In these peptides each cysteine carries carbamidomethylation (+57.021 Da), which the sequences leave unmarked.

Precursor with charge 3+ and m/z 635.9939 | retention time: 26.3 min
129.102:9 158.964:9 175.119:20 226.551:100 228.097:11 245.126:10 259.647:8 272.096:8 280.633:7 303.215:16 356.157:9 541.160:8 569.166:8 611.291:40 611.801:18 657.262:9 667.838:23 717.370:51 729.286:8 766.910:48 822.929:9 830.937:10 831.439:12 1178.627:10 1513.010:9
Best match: SGTQVVIPYREEDEKR (highly likely)
Molecular formula: C81H132N24O29; Cleavages seen: 7 of 15; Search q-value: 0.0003; Observed mass: 1904.960 Da; Residues the ladder does not order: S1-T3, P8-E14
Fragment assignments: 717.370 (y11++); 766.910 (y12++); 611.291 (y9++); 667.838 (y10++); 175.119 (y1); 303.215 (y2); 831.439 (y13++ 13C); 228.097 (b3-H2O); 830.937 (y13++); 356.157 (b4-H2O)

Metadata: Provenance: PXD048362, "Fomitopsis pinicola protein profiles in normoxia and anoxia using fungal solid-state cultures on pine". This sample is of Fomitopsis pinicola origin. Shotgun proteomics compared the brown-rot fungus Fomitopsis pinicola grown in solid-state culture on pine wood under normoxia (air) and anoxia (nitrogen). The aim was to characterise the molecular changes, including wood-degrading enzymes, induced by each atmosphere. Enzyme: trypsin. The peptides were measured on Orbitrap Exploris 480.